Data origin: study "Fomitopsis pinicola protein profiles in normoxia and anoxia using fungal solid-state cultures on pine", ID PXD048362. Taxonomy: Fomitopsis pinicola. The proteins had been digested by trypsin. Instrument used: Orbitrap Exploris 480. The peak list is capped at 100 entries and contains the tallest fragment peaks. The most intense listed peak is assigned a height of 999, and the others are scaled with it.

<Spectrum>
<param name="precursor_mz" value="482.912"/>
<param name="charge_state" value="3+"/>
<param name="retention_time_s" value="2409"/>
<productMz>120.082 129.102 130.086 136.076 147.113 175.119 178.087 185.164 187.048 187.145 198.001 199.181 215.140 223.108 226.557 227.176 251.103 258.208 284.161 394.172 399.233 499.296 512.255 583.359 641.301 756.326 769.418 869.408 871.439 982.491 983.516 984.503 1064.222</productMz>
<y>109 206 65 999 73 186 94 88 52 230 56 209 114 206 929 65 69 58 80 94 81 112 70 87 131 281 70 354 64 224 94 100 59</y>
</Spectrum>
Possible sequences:
* YSTIILDEAHER: confident, 99%
Mods: none; Formula: C63H99N17O22; Theoretical neutral mass: 1445.7151 Da; Backbone bonds with an ion: 7 of 11; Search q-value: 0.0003; Precursor neutral mass: 1445.714 Da; Order not fixed by the main ion series: Y1-S2, T3-I4, A9-E11
Ions assigned: 175.119 (y1), 512.255 (y4), 641.301 (y5), 756.326 (y6), 869.408 (y7), 982.491 (y8), 251.103 (b2), 223.108 (a2), 187.145 (internal-TI-CO), 199.181 (internal-II-CO), 215.140 (internal-TI), 227.176 (internal-II), 136.076 (Y immonium)